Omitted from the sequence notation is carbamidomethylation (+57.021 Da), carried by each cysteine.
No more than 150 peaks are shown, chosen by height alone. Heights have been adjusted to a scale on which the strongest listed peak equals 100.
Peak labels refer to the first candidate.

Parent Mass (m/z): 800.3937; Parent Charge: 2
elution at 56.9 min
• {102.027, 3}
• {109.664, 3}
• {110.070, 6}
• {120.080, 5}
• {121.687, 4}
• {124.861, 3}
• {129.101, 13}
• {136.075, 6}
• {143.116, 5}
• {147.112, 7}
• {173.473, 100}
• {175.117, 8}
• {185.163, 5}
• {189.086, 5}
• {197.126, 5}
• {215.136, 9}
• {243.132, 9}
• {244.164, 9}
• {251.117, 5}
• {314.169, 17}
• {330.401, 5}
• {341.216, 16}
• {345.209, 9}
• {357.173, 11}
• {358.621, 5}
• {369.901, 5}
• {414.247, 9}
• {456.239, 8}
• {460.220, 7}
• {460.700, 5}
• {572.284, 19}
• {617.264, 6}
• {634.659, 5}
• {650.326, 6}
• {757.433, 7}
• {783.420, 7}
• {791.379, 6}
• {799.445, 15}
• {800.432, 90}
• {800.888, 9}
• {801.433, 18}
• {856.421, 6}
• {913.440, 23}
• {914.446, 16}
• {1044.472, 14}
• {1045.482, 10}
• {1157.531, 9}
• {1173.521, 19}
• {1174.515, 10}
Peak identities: 175.117: y1 | 414.247: y4 | 856.421: y9 | 913.440: y10 | 1044.472: y11 | 1173.521: y12 | 243.132: b2 | 314.169: b3 | 215.136: a2 | 791.379: p-H2O²⁺ | 914.446: y10 M+1 | 1045.482: y11 M+1 | 1174.515: y12 M+1
Sequence: ELAIEMGGGEAQPAAR
Match probability: 99%
Other possibilities: none in contention
PTMs: none | Monoisotopic mass: 1598.7723 Da | Precursor mass error: +0.4 ppm | Bonds covered: 8 of 15 | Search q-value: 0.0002 | Protein: Kunitz-type U19-barytoxin-Tl1a (H4Q32_018330, A0ABQ8LC14) | Location: 220-235 | Observed mass: 1598.773 Da | Residues whose order the peaks leave open: E1-L2, G8-Q12, P13-A15

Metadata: Taxonomy: Labeo rohita. Sample conditions: material: intestine tissue; treatment: vehicle (PBS injection); time: 48 hours post infection. Proteins were cut into peptides with trypsin. Mass spectrometer: Orbitrap Fusion. Fragmentation method: HCD.